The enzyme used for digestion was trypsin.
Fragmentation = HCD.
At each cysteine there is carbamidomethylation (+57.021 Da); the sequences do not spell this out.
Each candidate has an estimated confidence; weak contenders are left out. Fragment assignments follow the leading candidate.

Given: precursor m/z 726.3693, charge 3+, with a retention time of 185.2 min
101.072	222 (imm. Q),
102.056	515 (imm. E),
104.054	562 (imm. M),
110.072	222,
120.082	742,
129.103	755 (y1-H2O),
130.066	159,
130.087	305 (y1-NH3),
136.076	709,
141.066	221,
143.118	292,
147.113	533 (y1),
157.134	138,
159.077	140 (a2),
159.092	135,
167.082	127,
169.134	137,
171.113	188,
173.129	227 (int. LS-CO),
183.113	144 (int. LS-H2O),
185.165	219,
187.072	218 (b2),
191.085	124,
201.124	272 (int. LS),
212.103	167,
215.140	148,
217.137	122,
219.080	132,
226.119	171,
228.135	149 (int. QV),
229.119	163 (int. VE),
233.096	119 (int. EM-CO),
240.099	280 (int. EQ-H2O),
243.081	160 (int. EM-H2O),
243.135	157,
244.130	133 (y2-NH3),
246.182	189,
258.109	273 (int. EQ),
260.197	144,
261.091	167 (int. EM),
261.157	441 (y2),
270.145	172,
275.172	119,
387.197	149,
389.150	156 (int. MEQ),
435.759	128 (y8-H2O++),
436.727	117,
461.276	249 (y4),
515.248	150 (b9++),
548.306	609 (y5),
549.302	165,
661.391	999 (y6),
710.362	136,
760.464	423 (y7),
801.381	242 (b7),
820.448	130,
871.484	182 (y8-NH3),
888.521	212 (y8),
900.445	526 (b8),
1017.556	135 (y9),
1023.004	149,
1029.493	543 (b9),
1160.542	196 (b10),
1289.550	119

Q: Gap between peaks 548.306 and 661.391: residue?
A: Measured gap 113.085 versus residue mass 113.084: a match to leucine or isoleucine (L/I).

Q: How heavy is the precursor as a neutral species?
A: Applying (m/z − 1.00728) × 3 yields 2176.086 Da.

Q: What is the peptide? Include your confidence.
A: ADDTERLVEMEQVLSSLNK
Match probability: 0.99